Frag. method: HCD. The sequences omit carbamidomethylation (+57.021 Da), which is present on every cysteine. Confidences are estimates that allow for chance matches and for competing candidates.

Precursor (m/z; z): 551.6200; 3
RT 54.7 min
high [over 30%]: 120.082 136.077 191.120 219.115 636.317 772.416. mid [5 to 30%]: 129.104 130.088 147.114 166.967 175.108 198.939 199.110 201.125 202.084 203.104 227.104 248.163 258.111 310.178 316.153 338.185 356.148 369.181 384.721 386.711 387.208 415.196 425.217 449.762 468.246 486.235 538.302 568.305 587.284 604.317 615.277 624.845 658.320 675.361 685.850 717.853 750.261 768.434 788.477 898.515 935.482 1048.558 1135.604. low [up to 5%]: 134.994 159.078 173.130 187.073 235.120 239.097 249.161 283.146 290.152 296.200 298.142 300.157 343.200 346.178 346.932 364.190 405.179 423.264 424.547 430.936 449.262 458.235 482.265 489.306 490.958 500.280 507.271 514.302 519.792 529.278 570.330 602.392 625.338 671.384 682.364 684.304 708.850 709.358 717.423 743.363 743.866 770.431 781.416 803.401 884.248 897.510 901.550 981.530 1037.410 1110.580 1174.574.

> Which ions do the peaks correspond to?
ion	m/z
y3 +YSR	425.217
y4 +L	538.302
y5 +H	675.361
y5++	338.185
y6 +P	772.416
y6++	386.711
y7 +Y	935.482
y7++	468.246
y8 +L	1048.558
y9 +S	1135.604
y9++	568.305
y10++ +L	624.845
y11++ +D	682.364
b2 +FA	219.115
b3 +A	290.152
b4 +D	405.179
y12-NH3++	709.358
b6-H2O	587.284
a2	191.120
int. AD-CO	159.078
int. LS-CO	173.130
int. AD	187.073
int. LS	201.125
int. PH	235.120
int. AAD	258.111
int. DLS-H2O	298.142
int. ADL	300.157
int. DLS	316.153
int. SLY-H2O	346.178
int. SLY	364.190
imm F	120.082
imm Y	136.077

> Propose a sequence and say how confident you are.
1) FAADLSLYPHLYSR, probable, 90%

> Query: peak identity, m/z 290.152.
The peak at m/z 290.152 is b3: the first 3 residues (FAA), charge 1+.

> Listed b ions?
b2, b3 and b4.